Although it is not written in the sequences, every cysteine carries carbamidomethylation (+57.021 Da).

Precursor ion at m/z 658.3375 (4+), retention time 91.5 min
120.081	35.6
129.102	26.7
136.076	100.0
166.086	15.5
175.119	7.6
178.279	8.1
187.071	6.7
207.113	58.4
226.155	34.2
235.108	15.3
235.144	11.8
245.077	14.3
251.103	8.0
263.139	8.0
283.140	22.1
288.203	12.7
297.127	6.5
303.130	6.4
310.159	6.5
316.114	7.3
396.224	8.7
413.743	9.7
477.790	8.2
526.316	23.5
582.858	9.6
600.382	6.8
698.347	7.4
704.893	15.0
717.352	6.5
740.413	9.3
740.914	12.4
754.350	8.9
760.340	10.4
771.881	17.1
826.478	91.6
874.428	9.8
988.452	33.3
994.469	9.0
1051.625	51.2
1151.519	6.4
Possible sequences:
  SFVW[Dioxidation]HALDYADELPKPEQLAIR - fairly high, 85%
Modified residues: dioxidation on W4
Molecular formula: C121H180N30O36
Calculated monoisotopic mass: 2629.3177 Da
Precursor error: +1.2 ppm
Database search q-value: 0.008
From protein: E3 SUMO-protein ligase RanBP2 (Ranbp2, Q9ERU9)
Assignments: imm Y (136.076), y7 (826.478), a2 (207.113), y9 (1051.625), imm F (120.081), internal PK (226.155), b8 (988.452), y9++ (526.316), b2 (235.108), y12++ (704.893), internal DE (245.077), y2 (288.203), y13++ M+1 (740.914), b6 (760.340), y7++ (413.743), y10++ (582.858), y13++ (740.413), y8++ (477.790), y1 (175.119), internal ADE (316.114), y5 (600.382), internal AD (187.071), b9 (1151.519)

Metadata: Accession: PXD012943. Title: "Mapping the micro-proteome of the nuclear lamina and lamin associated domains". The sample material stems from Mus musculus. Enzyme: trypsin. Mass spectrometer LTQ Orbitrap, fragmentation HCD.